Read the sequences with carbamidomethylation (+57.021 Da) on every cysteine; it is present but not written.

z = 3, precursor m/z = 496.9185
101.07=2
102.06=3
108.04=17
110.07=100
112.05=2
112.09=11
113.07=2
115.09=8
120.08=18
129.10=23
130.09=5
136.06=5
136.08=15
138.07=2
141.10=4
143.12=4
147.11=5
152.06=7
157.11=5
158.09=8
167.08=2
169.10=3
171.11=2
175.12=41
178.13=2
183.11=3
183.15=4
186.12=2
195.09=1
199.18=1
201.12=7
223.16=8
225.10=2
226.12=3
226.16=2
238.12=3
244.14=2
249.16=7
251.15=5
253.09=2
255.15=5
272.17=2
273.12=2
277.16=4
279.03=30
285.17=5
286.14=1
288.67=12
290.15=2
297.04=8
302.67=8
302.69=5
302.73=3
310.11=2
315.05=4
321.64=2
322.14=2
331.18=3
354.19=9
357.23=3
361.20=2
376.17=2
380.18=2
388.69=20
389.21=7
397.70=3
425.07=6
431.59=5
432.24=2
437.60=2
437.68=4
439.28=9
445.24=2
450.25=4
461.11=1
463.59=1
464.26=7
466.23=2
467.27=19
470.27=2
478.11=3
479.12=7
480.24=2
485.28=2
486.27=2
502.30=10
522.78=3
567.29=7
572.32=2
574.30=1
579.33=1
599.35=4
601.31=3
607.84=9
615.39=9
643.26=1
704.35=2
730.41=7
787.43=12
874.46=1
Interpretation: RQS(+79.97)LHGDILVDR - 90%
Chemical formula: C59H102N21O22P
Calculated monoisotopic mass: 1487.7246 Da
Error: +6.1 ppm
Intensity explained: 47%
Cleavages seen: 8 of 11
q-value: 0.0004
Source protein: non-specific serine/threonine protein kinase (un-1, V5IPR0)
Neutral mass: 1487.734 Da
Order taken from the database: R1-Q2, S3-H5
Explained peaks:
imm(Q): 101.07
imm(H): 110.07
imm(R-NH3): 112.09
y(1)-H2O: 157.11
y(1)-NH3: 158.09
y(1): 175.12
internal LH-CO: 223.16
internal LH: 251.15
y(2)-NH3: 273.12
b(2): 285.17
internal GDI: 286.14
y(2): 290.15
b(5)-H3PO4++: 302.67
internal HGD: 310.11
b(6)-H3PO4++: 331.18
b(3)-H3PO4: 354.19
b(7)-H3PO4++: 388.69
y(3): 389.21
b(7)++: 437.68
b(8)-H3PO4++: 445.24
precursor-H3PO4+++: 464.26
b(4)-H3PO4: 467.27
y(4)-NH3: 485.28
y(4): 502.30
y(5): 615.39
y(6): 730.41
y(7): 787.43

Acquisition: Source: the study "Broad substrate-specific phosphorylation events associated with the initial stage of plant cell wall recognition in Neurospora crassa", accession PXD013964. The sample was taken from Neurospora crassa. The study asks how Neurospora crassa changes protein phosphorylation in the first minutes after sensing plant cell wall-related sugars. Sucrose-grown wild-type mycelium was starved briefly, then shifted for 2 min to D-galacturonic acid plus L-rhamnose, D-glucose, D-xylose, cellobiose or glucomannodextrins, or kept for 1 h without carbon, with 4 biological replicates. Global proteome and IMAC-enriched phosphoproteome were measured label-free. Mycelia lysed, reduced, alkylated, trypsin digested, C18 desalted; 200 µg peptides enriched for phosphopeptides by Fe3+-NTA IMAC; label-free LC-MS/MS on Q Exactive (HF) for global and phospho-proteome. Enzyme used for proteolysis: trypsin.